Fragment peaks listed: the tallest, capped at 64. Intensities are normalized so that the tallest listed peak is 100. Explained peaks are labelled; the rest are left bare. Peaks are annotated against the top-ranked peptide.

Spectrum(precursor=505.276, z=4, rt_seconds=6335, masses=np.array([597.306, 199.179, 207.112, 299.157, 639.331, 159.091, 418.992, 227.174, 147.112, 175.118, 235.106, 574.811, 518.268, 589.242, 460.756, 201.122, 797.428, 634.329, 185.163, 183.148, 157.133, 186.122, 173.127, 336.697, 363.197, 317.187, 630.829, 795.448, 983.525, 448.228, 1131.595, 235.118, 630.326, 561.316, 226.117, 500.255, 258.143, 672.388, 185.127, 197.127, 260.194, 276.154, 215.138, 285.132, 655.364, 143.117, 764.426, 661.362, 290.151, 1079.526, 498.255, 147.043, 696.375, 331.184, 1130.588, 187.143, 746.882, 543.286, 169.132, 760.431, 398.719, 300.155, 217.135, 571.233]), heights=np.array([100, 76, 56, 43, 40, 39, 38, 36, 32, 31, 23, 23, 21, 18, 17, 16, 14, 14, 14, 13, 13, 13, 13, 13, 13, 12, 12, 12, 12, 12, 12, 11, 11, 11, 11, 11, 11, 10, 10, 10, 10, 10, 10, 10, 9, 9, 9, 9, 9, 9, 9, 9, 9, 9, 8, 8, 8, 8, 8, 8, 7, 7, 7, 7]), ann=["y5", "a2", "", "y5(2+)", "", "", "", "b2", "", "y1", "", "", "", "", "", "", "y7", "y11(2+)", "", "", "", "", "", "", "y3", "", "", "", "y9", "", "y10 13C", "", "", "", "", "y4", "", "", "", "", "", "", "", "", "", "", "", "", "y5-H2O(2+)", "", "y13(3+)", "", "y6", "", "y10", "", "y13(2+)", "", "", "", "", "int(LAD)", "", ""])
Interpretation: LLLADPQHFSVTVPHTSR
Match probability: 99%
Runners-up: n/a
Calculated monoisotopic mass: 2017.0745 Da
Share of listed intensity explained: 37%
Backbone bonds with an ion: 11 of 17
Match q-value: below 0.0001
From protein: MAGUK p55 scaffold protein 7a (MPP7, A0A671YN75)
Species: Sparus aurata

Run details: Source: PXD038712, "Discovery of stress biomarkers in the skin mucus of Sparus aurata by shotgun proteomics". Species of origin: Sparus aurata. Sample details: material: skin mucus; treatment: hypoxia. The peptides come from proteins digested with trypsin. Instrument used: Q Exactive.